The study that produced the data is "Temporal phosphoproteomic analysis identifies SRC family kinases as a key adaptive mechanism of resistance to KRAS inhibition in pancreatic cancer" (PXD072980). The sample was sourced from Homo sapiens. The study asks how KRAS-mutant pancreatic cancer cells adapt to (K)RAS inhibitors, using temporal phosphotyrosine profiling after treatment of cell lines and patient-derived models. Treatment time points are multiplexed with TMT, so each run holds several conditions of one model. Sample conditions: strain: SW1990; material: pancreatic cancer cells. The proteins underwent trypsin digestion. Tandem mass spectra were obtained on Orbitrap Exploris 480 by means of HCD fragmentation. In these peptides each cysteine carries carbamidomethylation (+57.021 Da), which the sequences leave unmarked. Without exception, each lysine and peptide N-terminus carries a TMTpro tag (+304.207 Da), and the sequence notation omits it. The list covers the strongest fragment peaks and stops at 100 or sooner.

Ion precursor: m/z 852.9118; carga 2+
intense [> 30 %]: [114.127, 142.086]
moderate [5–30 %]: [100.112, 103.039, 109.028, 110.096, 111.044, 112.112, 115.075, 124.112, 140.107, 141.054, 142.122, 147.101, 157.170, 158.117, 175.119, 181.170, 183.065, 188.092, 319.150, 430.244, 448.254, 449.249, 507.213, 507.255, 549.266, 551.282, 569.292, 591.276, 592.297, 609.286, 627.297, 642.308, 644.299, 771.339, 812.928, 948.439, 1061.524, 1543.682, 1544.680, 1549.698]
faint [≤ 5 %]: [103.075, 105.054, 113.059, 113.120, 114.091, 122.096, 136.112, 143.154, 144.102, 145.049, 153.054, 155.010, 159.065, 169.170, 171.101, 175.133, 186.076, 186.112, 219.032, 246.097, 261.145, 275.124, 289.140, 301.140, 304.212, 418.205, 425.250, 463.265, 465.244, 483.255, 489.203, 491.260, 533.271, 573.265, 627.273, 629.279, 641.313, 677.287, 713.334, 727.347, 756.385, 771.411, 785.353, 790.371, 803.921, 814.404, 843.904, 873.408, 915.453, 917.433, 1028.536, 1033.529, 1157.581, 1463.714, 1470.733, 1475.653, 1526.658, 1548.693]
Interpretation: Y(+79.97)ELTGLPEQDR 90%
Calculated mass: 1703.8092 Da
Precursor error: -0.1 ppm
Bond coverage: 8 of 10
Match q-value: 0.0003
Source protein: Isoform 4 of Tyrosine-protein kinase ABL2 (ABL2, P42684-4)
Order not fixed by the main ion series: P7-E8, Q9-D10
Peak assignments: y1 at 175.119 | y3 at 418.205 | y5-NH3 at 627.273 | y5 at 644.299 | b2 at 677.287 | b3 at 790.371 | prec-H3PO4(2+) at 803.921 | y7 at 814.404 | prec-H2O(2+) at 843.904 | b4-H2O at 873.408 | y8 at 915.453 | b5 at 948.439 | y9 at 1028.536 | a6 at 1033.529 | b6 at 1061.524 | y10 at 1157.581